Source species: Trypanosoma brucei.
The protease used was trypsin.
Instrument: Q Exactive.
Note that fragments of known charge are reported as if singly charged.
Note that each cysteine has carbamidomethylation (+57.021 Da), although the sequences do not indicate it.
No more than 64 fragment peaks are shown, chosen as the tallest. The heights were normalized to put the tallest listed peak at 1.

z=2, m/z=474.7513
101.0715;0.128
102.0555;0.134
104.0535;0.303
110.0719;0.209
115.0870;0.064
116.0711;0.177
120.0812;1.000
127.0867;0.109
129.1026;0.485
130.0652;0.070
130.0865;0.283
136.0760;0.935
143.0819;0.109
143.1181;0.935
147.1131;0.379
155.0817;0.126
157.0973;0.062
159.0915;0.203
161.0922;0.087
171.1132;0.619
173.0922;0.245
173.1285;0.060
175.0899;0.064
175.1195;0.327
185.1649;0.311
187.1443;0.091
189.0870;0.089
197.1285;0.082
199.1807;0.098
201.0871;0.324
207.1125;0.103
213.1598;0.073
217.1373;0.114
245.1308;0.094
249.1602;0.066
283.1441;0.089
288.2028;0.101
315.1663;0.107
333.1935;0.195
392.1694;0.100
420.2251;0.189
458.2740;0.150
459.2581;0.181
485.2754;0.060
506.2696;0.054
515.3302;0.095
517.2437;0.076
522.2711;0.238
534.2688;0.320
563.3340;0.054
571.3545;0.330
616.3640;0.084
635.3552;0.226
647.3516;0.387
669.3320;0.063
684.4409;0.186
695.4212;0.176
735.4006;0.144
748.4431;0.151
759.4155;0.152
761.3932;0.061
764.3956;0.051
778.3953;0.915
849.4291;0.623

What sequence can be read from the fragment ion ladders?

In neutral form, the 2+ precursor at m/z 474.7513 has a mass of 947.488 Da.

From a start of water plus a proton (19.018), the y ions read from the C-terminal end:
y1 147.1131: +128.0953 = K
y2 333.1935: +186.0804 = W
y3 420.2251: +87.0316 = S
y4 534.2688: +114.0437 = N
y5 647.3516: +113.0828 = L/I
y6 778.3953: +131.0437 = M
y7 849.4291: +71.0338 = A
Final y -> MH+: 99.07 = V

The matched peptide is VAMLNSWK, calculated mass 947.490 Da. Caveat: nothing in these steps tells L from I.

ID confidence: almost certain
Fragment ions: 147.1131 (y1 +K); 333.1935 (y2 +W); 420.2251 (y3 +S); 534.2688 (y4 +N); 647.3516 (y5 +L); 778.3953 (y6 +M); 849.4291 (y7 +A); 171.1132 (b2 +VA); 129.1026 (y1-H2O); 130.0865 (y1-NH3); 517.2437 (y4-NH3); 143.1181 (a2); 315.1663 (int(LNS)); 104.0535 (Imm-M); 159.0915 (Imm-W)